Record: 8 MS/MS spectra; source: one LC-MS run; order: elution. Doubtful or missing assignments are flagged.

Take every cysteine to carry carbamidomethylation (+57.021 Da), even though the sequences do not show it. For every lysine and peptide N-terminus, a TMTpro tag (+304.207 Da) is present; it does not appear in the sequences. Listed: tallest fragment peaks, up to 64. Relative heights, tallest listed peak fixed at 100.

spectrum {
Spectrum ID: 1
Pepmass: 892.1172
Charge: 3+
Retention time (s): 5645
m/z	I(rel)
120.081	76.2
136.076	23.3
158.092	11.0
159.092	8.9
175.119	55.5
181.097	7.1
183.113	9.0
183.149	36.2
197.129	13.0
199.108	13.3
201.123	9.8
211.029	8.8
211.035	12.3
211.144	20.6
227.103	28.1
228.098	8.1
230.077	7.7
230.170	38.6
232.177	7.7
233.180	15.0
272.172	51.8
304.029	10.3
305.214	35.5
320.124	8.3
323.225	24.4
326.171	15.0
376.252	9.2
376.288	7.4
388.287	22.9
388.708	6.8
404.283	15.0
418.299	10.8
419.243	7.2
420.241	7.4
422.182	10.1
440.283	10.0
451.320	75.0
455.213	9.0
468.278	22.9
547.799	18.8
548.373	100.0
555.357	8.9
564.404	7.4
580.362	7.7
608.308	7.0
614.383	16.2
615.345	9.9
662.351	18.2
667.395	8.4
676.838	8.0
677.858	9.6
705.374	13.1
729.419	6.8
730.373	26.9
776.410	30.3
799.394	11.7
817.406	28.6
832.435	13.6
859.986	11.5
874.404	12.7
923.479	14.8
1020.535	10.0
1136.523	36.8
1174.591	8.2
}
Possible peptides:
1) PMEISGTHTEINLDNAVEMIR	55%
Observed mass: 2673.330 Da
What each peak is: y1-17 (158.092); y1 (175.119); tag ion (305.214); y3 (419.243); b3 (662.351); b12-17(2+) (799.394); y7 (832.435); b7 (1020.535); y10 (1174.591)

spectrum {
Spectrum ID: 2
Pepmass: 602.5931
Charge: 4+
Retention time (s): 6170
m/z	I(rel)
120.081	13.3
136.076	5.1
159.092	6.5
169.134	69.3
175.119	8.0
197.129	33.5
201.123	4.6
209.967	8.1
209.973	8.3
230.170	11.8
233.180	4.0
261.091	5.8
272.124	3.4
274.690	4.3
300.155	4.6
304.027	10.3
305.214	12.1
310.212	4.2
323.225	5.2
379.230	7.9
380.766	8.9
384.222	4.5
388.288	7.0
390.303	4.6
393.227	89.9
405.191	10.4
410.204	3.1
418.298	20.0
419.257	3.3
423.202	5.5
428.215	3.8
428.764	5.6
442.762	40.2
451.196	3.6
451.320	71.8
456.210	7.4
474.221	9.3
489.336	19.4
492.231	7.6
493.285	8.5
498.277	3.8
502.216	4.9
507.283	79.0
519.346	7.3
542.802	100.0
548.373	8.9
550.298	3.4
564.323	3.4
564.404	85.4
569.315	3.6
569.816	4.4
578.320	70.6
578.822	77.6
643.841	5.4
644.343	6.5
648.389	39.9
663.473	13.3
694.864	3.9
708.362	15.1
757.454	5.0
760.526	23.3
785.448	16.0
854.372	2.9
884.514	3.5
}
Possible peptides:
1) ITEHVEAAMEMVPVLK via the M+2 peak	99%
Formula: C95[13C]14H183N21[15N]4O30S2; Theoretical neutral mass: 2404.3355 Da; Organism: Rattus norvegicus; Observed mass: 2406.343 Da (M+2 peak)
What each peak is: VP-28 internal (169.134); VP internal (197.129); ME internal (261.091); EAA internal (272.124); VEA internal (300.155); tag ion (305.214); PVL internal (310.212); y4(2+) (380.766); b4-18(2+) (384.222); a1 (390.303); b4(2+) (393.227); b1 (418.298); b5(2+) (442.762); y1 (451.320); b6-18(2+) (498.277); b6(2+) (507.283); b2 (519.346); b7(2+) (542.802); y2 (564.404); b8-18(2+) (569.315); b8-18(2+) M+1 (569.816); b8(2+) (578.320); b8(2+) M+1 (578.822); b9(2+) (643.841); b9(2+) M+1 (644.343); b3 (648.389); y3 (663.473); b10(2+) (708.362); a4 (757.454); y4 (760.526); b4 (785.448); b5 (884.514)

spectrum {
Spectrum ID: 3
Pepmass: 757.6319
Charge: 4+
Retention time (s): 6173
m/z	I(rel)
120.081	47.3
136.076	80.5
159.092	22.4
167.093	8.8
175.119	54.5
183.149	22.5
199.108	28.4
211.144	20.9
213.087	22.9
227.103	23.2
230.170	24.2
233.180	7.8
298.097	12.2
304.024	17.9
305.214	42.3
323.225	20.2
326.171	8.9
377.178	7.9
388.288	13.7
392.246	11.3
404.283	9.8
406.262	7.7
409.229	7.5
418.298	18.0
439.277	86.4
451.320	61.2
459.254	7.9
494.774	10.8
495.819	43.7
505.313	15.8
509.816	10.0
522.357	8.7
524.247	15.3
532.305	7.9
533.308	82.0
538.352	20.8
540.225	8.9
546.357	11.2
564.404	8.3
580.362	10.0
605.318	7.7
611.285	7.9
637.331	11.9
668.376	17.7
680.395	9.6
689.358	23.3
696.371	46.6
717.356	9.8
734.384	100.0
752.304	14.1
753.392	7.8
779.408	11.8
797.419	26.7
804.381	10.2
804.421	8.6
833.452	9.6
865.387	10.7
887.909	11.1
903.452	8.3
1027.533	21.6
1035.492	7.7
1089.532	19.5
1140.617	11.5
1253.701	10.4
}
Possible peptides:
1) PMYTPEPDICHELLGHVPLFSDR	99%
Formula: C130[13C]7H208N32[15N]2O39S2; Theoretical neutral mass: 3026.4955 Da; Error: +1.0 ppm; Organism: Rattus norvegicus; Observed mass: 3026.498 Da
What each peak is: immonium F (120.081); immonium Y (136.076); y1 (175.119); PL-28 internal (183.149); TP internal (199.108); PL internal (211.144); PD internal (213.087); PE internal (227.103); CH internal (298.097); tag ion (305.214); PDI internal (326.171); y3 (377.178); a2 (505.313); y4 (524.247); b2 (533.308); ICHE internal (540.225); y5 (637.331); a3 (668.376); b3 (696.371); y6-17 (717.356); y6 (734.384); PDICHE internal (752.304); b4-18 (779.408); b4 (797.419); y7 (833.452); b12(2+) (887.909); y9 (1027.533); y10 (1140.617); y11 (1253.701)

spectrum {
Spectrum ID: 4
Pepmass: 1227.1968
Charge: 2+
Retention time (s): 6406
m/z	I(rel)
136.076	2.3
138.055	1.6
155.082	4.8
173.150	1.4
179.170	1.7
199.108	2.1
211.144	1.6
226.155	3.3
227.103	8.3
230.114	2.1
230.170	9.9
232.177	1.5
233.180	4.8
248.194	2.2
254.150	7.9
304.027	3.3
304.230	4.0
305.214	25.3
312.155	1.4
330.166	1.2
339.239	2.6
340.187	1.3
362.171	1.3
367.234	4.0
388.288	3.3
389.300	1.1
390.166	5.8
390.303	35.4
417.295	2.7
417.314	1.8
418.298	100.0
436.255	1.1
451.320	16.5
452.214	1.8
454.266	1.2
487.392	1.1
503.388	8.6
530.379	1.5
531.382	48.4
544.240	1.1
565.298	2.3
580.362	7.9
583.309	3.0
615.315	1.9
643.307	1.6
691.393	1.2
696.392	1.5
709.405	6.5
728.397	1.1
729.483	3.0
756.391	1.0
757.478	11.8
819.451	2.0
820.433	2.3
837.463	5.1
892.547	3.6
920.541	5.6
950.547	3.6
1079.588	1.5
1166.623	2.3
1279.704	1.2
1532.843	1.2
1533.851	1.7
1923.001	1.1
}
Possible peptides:
1) LLPEYPGVLSEIQEEK via the M+1 peak	99%
Formula: C100[13C]14H184N20[15N]4O34; Theoretical neutral mass: 2451.3758 Da; Organism: Rattus norvegicus; Observed mass: 2452.379 Da (M+1 peak)
What each peak is: immonium Y (136.076); PG internal (155.082); PE-28 internal (199.108); LP internal (211.144); PE internal (227.103); PGV internal (254.150); tag ion (305.214); LSE-18 internal (312.155); LSE internal (330.166); LPE internal (340.187); PGVL internal (367.234); PEY internal (390.166); a1 (390.303); b1 (418.298); y1 (451.320); PGVLS internal (454.266); a2 (503.388); b2 (531.382); PEYPG internal (544.240); y2 (580.362); PGVLSE internal (583.309); PEYPGV internal (643.307); y3-18 (691.393); y3 (709.405); a4 (729.483); b4 (757.478); y4-18 (819.451); y4-17 (820.433); y4 (837.463); a5 (892.547); b5 (920.541); y5 (950.547); y6 (1079.588); y7 (1166.623); y8 (1279.704); y11 (1532.843); y11 M+1 (1533.851)

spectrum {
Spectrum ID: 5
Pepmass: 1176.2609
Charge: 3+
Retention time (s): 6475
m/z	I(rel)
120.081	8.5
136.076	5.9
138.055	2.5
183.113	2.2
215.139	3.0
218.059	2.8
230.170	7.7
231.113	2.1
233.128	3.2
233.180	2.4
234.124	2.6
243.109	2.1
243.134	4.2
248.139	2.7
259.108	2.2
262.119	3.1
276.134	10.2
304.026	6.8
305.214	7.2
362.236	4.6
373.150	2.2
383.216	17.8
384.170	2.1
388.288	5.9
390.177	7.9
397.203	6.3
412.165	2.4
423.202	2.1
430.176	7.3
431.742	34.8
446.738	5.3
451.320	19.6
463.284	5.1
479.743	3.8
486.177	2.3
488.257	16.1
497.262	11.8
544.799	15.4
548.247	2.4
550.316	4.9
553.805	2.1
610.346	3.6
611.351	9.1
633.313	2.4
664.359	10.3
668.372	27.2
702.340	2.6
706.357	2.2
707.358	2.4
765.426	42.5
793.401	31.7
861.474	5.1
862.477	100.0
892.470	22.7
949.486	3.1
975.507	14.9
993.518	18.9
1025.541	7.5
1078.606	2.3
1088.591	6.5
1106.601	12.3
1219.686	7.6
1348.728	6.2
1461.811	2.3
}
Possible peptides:
1) GTSNEVTLLELGCGTGANFQFYPPGCK via the M+1 peak	98%
Formula: C143[13C]14H243N35[15N]4O48S2; Theoretical neutral mass: 3524.7565 Da; Organism: Rattus norvegicus; Observed mass: 3525.761 Da (M+1 peak)
What each peak is: immonium F (120.081); immonium Y (136.076); TL internal (215.139); GC internal (218.059); NF-28 internal (234.124); GAN internal (243.109); LE internal (243.134); FQ-28 internal (248.139); NF internal (262.119); FQ internal (276.134); tag ion (305.214); b1 (362.236); y4(2+) (383.216); NFQ internal (390.177); PPGC internal (412.165); FQF internal (423.202); y5(2+) (431.742); y1 (451.320); b2 (463.284); b3 (550.316); y2 (611.351); b4 (664.359); y3 (668.372); y4 (765.426); b5 (793.401); y5 (862.477); b6 (892.470); b7-18 (975.507); b7 (993.518); y6 (1025.541); a8 (1078.606); b8-18 (1088.591); b8 (1106.601); b9 (1219.686); b10 (1348.728); b11 (1461.811)

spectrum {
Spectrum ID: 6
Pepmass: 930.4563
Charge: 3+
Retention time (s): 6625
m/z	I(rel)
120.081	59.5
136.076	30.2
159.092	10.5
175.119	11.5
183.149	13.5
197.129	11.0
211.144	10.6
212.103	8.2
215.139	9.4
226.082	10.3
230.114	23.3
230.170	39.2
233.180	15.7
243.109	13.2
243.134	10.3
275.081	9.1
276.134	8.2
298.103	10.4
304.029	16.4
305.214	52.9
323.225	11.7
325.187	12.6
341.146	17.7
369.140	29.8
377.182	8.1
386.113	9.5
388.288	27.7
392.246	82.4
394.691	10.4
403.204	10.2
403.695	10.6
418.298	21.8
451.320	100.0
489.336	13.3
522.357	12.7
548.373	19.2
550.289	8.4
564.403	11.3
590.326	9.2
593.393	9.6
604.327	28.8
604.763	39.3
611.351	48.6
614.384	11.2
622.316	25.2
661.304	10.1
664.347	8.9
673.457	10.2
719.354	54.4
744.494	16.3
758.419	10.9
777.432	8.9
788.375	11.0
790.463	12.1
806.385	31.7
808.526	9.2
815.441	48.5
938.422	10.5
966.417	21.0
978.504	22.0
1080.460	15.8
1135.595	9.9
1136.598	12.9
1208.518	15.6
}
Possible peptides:
1) SPDDSCNQLTQFLYGFCK via the M+1 peak	98%
Formula: C110[13C]14H188N26[15N]4O38S2; Theoretical neutral mass: 2787.3493 Da; Organism: Rattus norvegicus; Observed mass: 2788.347 Da (M+1 peak)
What each peak is: immonium F (120.081); immonium Y (136.076); LT-18 internal (197.129); TQ-18 internal (212.103); LT internal (215.139); TQ internal (230.114); NQ internal (243.109); CN internal (275.081); QF internal (276.134); tag ion (305.214); TQF internal (377.182); b1 (392.246); y1 (451.320); b3 (604.327); y2 (611.351); b4 (719.354); y3 (758.419); b5-18 (788.375); b5 (806.385); y4 (815.441); a6 (938.422); b6 (966.417); y5 (978.504); b7 (1080.460); b8 (1208.518)

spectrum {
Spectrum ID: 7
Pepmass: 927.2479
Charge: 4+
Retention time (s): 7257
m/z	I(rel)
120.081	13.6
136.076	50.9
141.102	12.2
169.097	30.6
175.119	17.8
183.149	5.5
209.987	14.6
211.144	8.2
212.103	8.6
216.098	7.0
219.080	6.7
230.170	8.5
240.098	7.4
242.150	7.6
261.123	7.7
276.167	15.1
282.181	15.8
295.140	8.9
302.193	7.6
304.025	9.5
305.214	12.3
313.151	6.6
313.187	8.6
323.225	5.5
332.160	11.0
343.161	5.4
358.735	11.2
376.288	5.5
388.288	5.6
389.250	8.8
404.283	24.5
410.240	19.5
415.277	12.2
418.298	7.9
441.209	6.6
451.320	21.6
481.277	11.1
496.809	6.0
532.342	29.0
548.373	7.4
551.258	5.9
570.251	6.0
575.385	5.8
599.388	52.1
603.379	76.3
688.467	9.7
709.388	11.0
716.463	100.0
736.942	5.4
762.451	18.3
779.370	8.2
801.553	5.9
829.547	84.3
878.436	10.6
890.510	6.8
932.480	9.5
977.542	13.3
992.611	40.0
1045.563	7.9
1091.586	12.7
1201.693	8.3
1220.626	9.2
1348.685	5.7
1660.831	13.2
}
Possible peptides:
1) VQALIYPALQALDMNVPSQQENSQYPLLTR via the M+1 peak	98%
Formula: C159[13C]7H267N41[15N]2O50S; Theoretical neutral mass: 3703.9568 Da; Organism: Rattus norvegicus; Observed mass: 3704.962 Da (M+1 peak)
What each peak is: immonium Y (136.076); PA-28 internal (141.102); PA internal (169.097); y1 (175.119); PL-28 internal (183.149); PL internal (211.144); SQ internal (216.098); LQ internal (242.150); YP internal (261.123); y2 (276.167); PAL internal (282.181); PSQ-18 internal (295.140); tag ion (305.214); PSQ internal (313.151); QAL internal (313.187); YPA internal (332.160); a1 (376.288); y3 (389.250); b1 (404.283); PALQ internal (410.240); PSQQ internal (441.209); PALQA internal (481.277); b2 (532.342); PSQQE internal (570.251); a3 (575.385); y5 (599.388); b3 (603.379); a4 (688.467); b4 (716.463); y6 (762.451); a5 (801.553); b5 (829.547); y7 (890.510); y8 (977.542); b6 (992.611); y9 (1091.586); y10 (1220.626); y11 (1348.685); y14 (1660.831)

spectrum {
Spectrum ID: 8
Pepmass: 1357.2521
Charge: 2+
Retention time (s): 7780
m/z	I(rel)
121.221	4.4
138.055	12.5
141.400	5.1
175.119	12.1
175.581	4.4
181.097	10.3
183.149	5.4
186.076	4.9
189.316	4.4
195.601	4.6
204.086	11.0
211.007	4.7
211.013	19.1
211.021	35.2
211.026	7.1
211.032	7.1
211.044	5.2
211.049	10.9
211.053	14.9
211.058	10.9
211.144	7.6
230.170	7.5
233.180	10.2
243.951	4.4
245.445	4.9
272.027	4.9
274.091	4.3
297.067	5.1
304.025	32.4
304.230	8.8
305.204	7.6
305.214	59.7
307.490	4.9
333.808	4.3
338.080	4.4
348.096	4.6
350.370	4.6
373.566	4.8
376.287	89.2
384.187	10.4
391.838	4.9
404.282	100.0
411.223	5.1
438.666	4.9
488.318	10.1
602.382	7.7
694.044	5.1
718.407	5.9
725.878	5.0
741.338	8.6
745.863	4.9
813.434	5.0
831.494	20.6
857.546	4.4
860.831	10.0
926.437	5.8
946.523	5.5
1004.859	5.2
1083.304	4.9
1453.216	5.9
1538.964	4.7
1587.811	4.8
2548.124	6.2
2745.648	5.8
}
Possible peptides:
1) VPTANLEDVLPLAEDLTEILSR via the M+1 peak	80%
Observed mass: 2712.490 Da (M+1 peak)
What each peak is: y1 (175.119); tag ion (305.214); a1 (376.287); PTAN internal (384.187); b1 (404.282); PLAE internal (411.223); y4 (488.318); b3 (602.382); y6 (718.407); y7 (831.494); y8 (946.523)

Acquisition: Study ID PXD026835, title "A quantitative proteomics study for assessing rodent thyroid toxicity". The sample originates from Rattus norvegicus. Male Wistar rats were fed the direct thyroid toxicant propylthiouracil or the indirect toxicant phenytoin at two doses for 2 or 4 weeks, or 4 weeks plus 2 weeks recovery, with vehicle-diet controls, to study thyroid toxicity by multi-omics. Liver and thyroid proteomes were measured in TMTpro 16-plex mixes, each combining treatment groups, controls and a pooled reference. The runs here are the two fractions of one liver TMT mix. Tissue lysed in RIPA buffer with inhibitors; SP3 digestion with trypsin; TMTpro 16-plex labelling; two fractions; nano-LC (UltiMate 3000, NanoMate ESI) on Q Exactive HF, top-15 data-dependent acquisition. Conditions of this sample: strain: Wistar (RjHan:WI), male; material: liver; fraction: 2. Proteolysis: trypsin. Fragmentation by HCD; spectra measured on Q Exactive HF.